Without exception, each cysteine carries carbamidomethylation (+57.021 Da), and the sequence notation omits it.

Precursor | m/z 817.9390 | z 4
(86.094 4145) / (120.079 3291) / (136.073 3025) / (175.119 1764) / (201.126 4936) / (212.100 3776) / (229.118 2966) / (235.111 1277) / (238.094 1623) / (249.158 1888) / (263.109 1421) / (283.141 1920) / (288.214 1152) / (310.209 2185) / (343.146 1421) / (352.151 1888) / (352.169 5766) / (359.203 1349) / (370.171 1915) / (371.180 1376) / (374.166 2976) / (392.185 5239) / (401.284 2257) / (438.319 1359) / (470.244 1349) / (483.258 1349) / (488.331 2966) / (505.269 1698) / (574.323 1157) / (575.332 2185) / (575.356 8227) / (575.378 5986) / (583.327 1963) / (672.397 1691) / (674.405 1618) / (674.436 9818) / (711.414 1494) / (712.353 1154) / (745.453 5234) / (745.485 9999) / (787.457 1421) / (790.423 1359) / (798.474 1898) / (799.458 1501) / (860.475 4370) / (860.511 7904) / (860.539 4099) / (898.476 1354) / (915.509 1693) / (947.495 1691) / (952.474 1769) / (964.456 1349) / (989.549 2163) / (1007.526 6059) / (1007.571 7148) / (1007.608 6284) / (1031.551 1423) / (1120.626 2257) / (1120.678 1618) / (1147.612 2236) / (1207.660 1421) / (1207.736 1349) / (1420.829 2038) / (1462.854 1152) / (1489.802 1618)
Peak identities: immonium L/I 86.094, immonium F 120.079, immonium Y 136.073, y1 175.119, a2 201.126, b2 229.118, internal PNA 283.141, internal SPNA 370.171, b3-H2O 374.166, b3 392.185, y3 401.284, internal PLVC 470.244, internal PNASL 483.258, b4 505.269, y5 575.356, internal PLVCI 583.327, y7 745.453, y8 860.475, b8-H2O 964.456, y9-H2O 989.549, y9 1007.571, y19^2 1031.551, y10 1120.626, y11 1207.660, y14 1489.802
Call: EVYLQDSFKPLVCISPNASLFDAVSSLIR
Conf.: 0.90
Other contenders: n/a
PTMs: only the fixed ones
Formula: C148H234N36O45S
Precursor error: +12.8 ppm
Share of listed intensity explained: 41%
Cleavages seen: 13 of 28
Protein's organism: Homo sapiens
Neutral mass: 3267.727 Da

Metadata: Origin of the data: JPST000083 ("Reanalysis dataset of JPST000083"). Sample organism: Homo sapiens. Sample details: strain: 414C2 induced pluripotent stem cell line; material: cells. Enzymatic digestion was performed using trypsin. Data were collected on TripleTOF 5600.